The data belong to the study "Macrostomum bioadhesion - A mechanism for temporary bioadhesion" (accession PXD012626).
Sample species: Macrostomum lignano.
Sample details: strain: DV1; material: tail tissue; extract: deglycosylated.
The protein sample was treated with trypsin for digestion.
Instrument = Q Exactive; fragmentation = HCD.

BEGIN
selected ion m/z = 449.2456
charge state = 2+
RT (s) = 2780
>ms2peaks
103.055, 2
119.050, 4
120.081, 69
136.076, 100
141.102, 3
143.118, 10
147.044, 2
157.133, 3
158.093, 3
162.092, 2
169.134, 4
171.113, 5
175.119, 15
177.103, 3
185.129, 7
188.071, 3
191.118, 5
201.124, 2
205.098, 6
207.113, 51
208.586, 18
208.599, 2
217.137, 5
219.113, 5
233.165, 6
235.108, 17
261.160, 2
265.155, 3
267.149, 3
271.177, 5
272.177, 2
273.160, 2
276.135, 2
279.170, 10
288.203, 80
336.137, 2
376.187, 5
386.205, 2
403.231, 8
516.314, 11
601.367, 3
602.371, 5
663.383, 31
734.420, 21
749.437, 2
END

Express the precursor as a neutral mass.
896.477 Da, where the mass equals 2 times (m/z − 1.00728).

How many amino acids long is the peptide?
The peptide is 7 residues long.

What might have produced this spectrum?
YAFLDIR [very high]

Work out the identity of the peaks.
120.08 immonium F | 136.08 immonium Y | 158.09 y_1-NH3+ | 175.12 y_1+ | 191.12 int AF-CO | 207.11 a_2+ | 219.11 int AF | 233.17 int FL-CO | 235.11 b_2+ | 261.16 int FL | 271.18 y_2-NH3+ | 288.20 y_2+ | 376.19 int FLD | 386.21 y_3-NH3+ | 403.23 y_3+ | 516.31 y_4+ | 663.38 y_5+ | 734.42 y_6+

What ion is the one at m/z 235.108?
For m/z 235.108, the assignment is b_2+: the first 2 residues (YA), charge 1+.